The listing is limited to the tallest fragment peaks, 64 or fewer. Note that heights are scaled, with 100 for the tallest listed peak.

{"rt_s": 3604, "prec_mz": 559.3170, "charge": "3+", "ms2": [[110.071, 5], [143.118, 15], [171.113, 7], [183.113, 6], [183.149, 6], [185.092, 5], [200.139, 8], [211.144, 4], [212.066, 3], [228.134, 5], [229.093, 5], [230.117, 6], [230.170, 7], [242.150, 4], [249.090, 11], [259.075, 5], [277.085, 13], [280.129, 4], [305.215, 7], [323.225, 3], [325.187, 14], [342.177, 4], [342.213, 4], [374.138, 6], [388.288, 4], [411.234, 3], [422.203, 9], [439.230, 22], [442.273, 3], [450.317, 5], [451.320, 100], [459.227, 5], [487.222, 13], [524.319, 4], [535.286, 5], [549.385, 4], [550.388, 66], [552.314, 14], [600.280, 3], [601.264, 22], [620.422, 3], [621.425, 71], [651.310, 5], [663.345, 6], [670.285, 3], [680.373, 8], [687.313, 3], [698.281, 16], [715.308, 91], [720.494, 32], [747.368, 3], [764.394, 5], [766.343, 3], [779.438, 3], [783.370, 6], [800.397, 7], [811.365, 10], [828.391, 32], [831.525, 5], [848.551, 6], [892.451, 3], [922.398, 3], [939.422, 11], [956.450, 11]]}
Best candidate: M(+15.99)EPLNNLQVAVK(+304.21)
Match probability: 99%
Mods: oxidation on M1 and a TMTpro tag on K12
Monoisotopic mass: 1674.9299 Da
Bonds covered: 10 of 11
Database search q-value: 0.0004
Precursor neutral mass: 1674.929 Da
Order not fixed by the main ion series: M1-E2
Fragment matches: internal-VA-CO = 143.118; internal-VA = 171.113; internal-PL-CO = 183.149; internal-LN-CO = 200.139; internal-PL = 211.144; internal-LN = 228.134; internal-NN = 229.093; internal-LQ = 242.150; a2 = 249.090; b2-H2O = 259.075; b2 = 277.085; intact tag = 305.215; internal-PLN = 325.187; internal-LNN = 342.177; b3 = 374.138; internal-PLNN = 439.230; y1 = 451.320; a4 = 459.227; b4 = 487.222; y2 = 550.388; internal-PLNNL = 552.314; b5 = 601.264; y3 = 621.425; b6-CH4SO = 651.310; internal-PLNNLQ = 680.373; a6 = 687.313; b6-NH3 = 698.281; b6 = 715.308; y4 = 720.494; b7-CH4SO = 764.394; a7 = 800.397; b7-NH3 = 811.365; b7 = 828.391; y5-NH3 = 831.525; y5 = 848.551; b8-CH4SO = 892.451; b8-NH3 = 939.422; b8 = 956.450

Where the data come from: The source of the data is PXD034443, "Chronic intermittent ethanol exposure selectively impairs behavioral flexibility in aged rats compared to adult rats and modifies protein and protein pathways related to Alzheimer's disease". The sample analysed here came from Rattus norvegicus. Recorded for this sample: material: hippocampus; time: young adult (8 weeks old at start); tmt mix: ethanol gavage and water gavage rats; fraction: 20. Proteins were proteolysed with trypsin. The spectra were recorded on Q Exactive HF.